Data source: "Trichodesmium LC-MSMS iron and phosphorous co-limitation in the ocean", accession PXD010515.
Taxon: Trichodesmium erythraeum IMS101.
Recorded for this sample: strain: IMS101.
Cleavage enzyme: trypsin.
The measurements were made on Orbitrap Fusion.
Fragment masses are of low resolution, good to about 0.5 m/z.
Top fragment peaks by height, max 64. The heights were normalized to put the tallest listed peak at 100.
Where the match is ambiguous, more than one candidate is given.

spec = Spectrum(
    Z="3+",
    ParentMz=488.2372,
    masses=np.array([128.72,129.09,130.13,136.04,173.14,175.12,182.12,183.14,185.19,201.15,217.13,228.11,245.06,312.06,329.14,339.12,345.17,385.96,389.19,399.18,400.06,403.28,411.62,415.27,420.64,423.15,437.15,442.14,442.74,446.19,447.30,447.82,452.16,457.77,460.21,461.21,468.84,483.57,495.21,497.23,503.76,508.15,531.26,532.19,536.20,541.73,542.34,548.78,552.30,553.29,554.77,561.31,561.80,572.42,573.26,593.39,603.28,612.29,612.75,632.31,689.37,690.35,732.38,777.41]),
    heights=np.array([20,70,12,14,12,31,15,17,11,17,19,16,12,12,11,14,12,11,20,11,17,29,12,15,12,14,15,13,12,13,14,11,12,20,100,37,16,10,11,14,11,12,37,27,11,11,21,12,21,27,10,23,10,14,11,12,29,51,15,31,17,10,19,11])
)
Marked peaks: y1 at 175.12; a2 at 217.13; b2 at 245.06; y4-NH3 at 329.14; y5 at 403.28; y6 at 460.21; y6+i at 461.21; y7 at 531.26; b6 at 603.28; y8 at 632.31; b7 at 732.38
Ranking: {"MLGETAEVTAGGGGGR": "very strong"}
Modified residues: none; Bond coverage: 8 of 15; From protein: ATPase AAA-2 (Tery_2437, Q112C2); Location: 141-156; Species: Trichodesmium erythraeum; Stretches of unproven order: M1-L2, G3-A6